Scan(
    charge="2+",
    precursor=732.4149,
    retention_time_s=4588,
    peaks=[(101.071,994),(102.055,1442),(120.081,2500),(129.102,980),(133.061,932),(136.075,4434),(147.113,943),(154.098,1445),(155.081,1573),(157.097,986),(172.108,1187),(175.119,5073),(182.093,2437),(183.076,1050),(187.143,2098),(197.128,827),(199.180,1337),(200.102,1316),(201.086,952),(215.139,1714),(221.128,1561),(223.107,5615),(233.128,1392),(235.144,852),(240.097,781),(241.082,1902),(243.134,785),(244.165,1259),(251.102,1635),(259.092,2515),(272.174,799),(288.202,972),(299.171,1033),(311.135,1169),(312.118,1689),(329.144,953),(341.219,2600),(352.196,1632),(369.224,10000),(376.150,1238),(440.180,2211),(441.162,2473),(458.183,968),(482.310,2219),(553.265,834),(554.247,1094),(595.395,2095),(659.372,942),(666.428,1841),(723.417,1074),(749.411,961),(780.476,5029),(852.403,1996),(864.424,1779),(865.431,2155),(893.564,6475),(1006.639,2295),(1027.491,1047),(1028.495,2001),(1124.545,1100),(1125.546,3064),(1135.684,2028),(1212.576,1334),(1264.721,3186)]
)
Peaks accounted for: y1 at 175.119 | y2 at 272.174 | y3 at 369.224 | y4 at 482.310 | y5 at 595.395 | y6 at 666.428 | y7 at 780.476 | y8 at 893.564 | y9 at 1006.639 | y10 at 1135.684 | y11 at 1264.721 | b2 at 200.102 | b3 at 329.144 | b4 at 458.183 | y3-NH3 at 352.196 | y12-H2O^2 at 659.372 | b2-H2O at 182.093 | b2-NH3 at 183.076 | b3-H2O at 311.135 | b3-NH3 at 312.118 | b4-H2O at 440.180 | b4-NH3 at 441.162 | b5-H2O at 553.265 | b5-NH3 at 554.247 | b8-NH3 at 852.403 | a1 at 101.071 | a2 at 172.108 | precursor-H2O^2 at 723.417 | internal AE at 201.086 | internal EI-CO at 215.139 | internal EE-H2O at 241.082 | internal EI at 243.134 | internal EE at 259.092 | internal LNA at 299.171 | internal ILN at 341.219 | Imm-E at 102.055
Rank 1: QAEEILNAILPPR
Confidence in the match: 0.99
Modifications: none
Molecular formula: C65H110N18O20
Calculated mass: 1462.8144 Da
Cleavages seen: 11 of 12
Organism: Homo sapiens
Neutral mass: 1462.815 Da

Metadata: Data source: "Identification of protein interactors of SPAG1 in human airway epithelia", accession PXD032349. The sample under study is from Homo sapiens. The protease here was trypsin. Instrument: Q Exactive HF, HCD.